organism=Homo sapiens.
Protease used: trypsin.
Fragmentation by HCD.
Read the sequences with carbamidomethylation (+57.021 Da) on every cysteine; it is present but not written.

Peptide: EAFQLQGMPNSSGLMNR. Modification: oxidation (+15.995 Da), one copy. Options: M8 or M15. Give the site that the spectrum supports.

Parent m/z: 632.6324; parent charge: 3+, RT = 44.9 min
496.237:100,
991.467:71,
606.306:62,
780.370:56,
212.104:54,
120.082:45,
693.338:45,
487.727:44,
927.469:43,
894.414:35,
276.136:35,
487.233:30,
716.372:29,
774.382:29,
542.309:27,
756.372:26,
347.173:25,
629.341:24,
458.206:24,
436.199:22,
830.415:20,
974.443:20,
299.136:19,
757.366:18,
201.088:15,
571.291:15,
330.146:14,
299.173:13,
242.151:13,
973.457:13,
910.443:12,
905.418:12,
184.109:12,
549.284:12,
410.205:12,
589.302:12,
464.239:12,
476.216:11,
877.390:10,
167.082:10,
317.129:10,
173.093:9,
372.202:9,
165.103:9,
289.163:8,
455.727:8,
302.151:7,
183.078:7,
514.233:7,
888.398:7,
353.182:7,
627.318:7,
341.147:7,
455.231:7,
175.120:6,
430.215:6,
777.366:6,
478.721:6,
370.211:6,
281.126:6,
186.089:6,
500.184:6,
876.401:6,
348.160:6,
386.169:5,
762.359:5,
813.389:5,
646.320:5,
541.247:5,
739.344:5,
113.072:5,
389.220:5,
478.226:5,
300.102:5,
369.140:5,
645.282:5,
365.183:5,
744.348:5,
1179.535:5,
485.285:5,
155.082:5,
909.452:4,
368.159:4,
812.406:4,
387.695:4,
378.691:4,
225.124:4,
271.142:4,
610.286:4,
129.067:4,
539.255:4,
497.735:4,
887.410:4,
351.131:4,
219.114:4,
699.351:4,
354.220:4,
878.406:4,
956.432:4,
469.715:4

The modification is placed on M15, which gives EAFQLQGMPNSSGLM[Oxidation]NR. The ion evidence from y9++ at 496.237, y5+ at 606.306 and y9+ at 991.467 matches a modified M15 and not a modification on M8.

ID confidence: near certain, 99%
Identified fragments: 175.12 (y1+) | 289.16 (y2+) | 436.20 (y3+) | 549.28 (y4+) | 606.31 (y5+) | 693.34 (y6+) | 347.17 (y6++) | 780.37 (y7+) | 894.41 (y8+) | 991.47 (y9+) | 496.24 (y9++) | 1179.54 (y11+) | 201.09 (b2+) | 348.16 (b3+) | 476.22 (b4+) | 589.30 (b5+) | 774.38 (b7+) | 905.42 (b8+) | 372.20 (y3-CH4SO+) | 485.29 (y4-CH4SO+) | 542.31 (y5-CH4SO+) | 629.34 (y6-CH4SO+) | 716.37 (y7-CH4SO+) | 762.36 (y7-H2O+) | 830.42 (y8-CH4SO+) | 876.40 (y8-H2O+) | 877.39 (y8-NH3+) | 927.47 (y9-CH4SO+) | 973.46 (y9-H2O+) | 974.44 (y9-NH3+) | 464.24 (y9-CH4SO++) | 487.23 (y9-H2O++) | 487.73 (y9-NH3++) | 183.08 (b2-H2O+) | 330.15 (b3-H2O+) | 458.21 (b4-H2O+) | 571.29 (b5-H2O+) | 699.35 (b6-H2O+) | 756.37 (b7-H2O+) | 887.41 (b8-H2O+) | 888.40 (b8-NH3+) | 173.09 (a2+) | 184.11 (internal PN-CO) | 186.09 (internal QG) | 212.10 (internal PN) | 219.11 (internal AF) | 242.15 (internal QL) | 276.14 (internal FQ) | 281.13 (internal PNS-H2O) | 299.14 (internal PNS) | 299.17 (internal LQG) | 317.13 (internal QGM) | 370.21 (internal QLQ) | 386.17 (internal PNSS) | 389.22 (internal FQL) | 430.22 (internal LQGM) | 120.08 (immonium F)